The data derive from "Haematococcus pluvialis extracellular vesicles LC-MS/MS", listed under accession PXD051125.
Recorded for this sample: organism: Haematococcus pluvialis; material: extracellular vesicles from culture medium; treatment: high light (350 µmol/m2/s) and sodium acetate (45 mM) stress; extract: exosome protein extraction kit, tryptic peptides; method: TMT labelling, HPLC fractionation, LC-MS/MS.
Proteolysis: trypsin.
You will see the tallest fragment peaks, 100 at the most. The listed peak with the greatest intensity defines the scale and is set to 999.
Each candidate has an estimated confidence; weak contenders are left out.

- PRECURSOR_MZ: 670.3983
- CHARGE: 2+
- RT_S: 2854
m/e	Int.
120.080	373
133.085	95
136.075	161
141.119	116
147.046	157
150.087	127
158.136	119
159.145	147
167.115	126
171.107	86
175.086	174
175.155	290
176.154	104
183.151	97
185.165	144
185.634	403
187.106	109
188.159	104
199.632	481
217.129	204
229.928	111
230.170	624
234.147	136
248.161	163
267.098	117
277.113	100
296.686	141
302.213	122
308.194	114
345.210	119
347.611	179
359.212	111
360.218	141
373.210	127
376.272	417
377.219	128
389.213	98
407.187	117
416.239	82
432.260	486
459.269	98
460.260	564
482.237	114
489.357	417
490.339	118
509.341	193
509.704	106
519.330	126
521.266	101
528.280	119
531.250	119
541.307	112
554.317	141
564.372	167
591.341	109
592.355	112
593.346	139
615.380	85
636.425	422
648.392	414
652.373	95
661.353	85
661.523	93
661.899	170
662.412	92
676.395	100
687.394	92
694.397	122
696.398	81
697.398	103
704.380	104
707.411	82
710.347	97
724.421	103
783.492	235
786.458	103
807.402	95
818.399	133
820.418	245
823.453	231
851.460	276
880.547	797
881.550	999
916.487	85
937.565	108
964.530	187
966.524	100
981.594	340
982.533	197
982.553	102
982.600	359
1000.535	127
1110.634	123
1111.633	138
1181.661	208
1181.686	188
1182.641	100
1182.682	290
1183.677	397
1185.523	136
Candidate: [+229.1629]-ETPFFLK[+229.1629] (high)
PTMs: a TMT 6/10/11-plex tag on the N-terminus and a TMT 6/10/11-plex tag on K7 | Share of listed intensity explained: 29% | Cleavages seen: 6 of 6 | Observed mass: 1338.782 Da
Assignments:
mz,ion
120.080,immonium F
230.170,intact tag
359.212,b1
376.272,y1
432.260,a2
460.260,b2
489.357,y2
636.425,y3
704.380,b4
783.492,y4
880.547,y5
964.530,b6
981.594,y6
982.600,y6 13C